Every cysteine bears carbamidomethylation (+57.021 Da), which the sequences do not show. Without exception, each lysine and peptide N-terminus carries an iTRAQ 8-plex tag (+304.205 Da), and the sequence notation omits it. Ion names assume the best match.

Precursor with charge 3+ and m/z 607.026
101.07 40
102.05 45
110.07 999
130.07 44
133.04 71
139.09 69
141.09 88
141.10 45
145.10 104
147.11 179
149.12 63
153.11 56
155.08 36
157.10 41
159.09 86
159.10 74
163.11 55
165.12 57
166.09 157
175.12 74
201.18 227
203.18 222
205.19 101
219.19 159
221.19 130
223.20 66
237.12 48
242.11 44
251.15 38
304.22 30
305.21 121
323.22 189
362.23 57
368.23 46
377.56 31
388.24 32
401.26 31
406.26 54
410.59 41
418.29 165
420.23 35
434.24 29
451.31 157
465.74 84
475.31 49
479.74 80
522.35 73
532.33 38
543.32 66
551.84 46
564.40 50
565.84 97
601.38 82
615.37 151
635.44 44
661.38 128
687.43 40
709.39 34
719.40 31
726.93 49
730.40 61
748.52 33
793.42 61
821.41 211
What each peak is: y1+ +K (451.31), y2+ +A (522.35), y3+ +L (635.44), y4+ +L (748.52), b1+ +G (362.23), b2+ +L (475.31), b3+ +G (532.33), b4+ +E (661.38), b5+ +C (821.41), b6++ +H (479.74), a5+ (793.42), immonium E (102.05), immonium H (110.07), immonium C(cam) (133.04), intact tag (305.21)
Potential peptides:
  GLGECHLLLAK [confident, 99%]
Calculated monoisotopic mass: 1818.0647 Da; Intensity explained: 36%; Cleavages seen: 10 of 10; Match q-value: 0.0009; Neutral mass: 1818.056 Da

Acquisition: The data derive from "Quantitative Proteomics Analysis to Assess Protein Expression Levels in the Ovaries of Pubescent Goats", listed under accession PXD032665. The sample analysed here came from Capra hircus. The sample: strain: Anhui white goat; material: ovary; itraq mix: prepubertal and pubertal ovaries. The protease here was trypsin. The instrument was Q Exactive HF.